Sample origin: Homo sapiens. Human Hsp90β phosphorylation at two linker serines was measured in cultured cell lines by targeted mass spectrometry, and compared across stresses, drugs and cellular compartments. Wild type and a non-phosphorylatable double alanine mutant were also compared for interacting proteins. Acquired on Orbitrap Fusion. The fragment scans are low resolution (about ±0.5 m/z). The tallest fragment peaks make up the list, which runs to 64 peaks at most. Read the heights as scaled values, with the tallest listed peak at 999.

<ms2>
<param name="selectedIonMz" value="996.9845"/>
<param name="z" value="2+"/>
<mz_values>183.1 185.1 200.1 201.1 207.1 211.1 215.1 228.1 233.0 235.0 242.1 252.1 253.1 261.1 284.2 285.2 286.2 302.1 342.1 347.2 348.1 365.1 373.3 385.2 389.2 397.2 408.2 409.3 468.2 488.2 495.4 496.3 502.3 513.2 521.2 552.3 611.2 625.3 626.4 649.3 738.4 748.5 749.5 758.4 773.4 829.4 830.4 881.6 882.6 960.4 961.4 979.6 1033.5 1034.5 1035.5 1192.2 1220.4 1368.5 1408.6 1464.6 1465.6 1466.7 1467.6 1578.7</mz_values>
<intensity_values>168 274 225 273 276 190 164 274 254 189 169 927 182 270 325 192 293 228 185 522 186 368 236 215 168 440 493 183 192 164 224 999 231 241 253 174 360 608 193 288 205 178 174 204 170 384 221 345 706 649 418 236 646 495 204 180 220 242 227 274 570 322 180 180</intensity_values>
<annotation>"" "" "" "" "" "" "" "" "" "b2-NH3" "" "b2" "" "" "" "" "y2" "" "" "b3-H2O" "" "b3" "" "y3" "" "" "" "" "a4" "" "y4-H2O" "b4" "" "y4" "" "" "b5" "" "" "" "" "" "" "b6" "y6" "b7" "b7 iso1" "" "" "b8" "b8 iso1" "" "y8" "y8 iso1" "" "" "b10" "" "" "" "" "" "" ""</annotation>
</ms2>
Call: HNIMDFAMPYFIQVMK(+8)
Estimated confidence: 0.99
Protein: Clathrin heavy chain 1 (CLTC, Q00610)
Location: 1589-1604
Observed mass: 1991.954 Da